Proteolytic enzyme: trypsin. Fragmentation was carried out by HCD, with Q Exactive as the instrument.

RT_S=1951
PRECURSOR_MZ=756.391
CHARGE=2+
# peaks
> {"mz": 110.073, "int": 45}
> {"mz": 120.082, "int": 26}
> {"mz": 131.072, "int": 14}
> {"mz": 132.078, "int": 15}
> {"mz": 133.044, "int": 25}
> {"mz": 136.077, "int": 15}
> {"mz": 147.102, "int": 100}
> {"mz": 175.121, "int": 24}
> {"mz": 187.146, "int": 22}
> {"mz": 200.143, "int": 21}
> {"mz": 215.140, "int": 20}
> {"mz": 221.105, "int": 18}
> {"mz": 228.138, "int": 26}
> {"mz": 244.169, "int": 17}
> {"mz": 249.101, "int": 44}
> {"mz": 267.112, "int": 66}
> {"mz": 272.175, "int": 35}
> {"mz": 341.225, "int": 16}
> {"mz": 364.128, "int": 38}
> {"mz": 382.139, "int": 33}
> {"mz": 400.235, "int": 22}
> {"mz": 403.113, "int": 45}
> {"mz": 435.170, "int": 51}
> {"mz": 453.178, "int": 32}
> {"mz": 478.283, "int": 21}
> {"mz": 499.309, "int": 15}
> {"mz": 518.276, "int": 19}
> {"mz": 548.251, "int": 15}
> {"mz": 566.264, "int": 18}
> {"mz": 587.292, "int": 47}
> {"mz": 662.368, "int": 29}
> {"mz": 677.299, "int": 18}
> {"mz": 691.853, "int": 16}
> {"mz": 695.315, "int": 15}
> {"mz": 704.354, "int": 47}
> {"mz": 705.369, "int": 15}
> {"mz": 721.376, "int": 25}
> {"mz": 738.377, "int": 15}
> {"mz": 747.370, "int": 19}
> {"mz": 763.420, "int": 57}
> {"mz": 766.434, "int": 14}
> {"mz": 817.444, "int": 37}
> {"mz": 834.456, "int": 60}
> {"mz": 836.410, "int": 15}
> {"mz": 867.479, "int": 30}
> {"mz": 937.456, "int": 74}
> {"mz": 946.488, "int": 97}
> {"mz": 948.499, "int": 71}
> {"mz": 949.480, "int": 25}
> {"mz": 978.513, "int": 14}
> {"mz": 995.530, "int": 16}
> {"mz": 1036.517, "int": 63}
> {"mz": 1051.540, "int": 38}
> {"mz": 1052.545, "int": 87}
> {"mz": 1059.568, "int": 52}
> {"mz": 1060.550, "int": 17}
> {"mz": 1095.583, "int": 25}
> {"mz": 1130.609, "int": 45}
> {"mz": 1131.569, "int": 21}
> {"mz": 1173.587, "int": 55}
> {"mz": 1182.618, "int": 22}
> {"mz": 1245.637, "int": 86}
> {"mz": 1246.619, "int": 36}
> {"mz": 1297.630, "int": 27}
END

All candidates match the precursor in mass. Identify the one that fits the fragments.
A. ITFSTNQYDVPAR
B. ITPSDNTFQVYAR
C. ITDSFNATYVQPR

Option C.

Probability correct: 99%
Matched peaks:
  120.082 immonium F
  136.077 immonium Y
  175.121 y1
  187.146 a2
  215.140 b2
  272.175 y2
  400.235 y3
  499.309 y4
  662.368 y5
  763.420 y6
  834.456 y7
  948.499 y8
  1095.583 y9
  1297.630 y11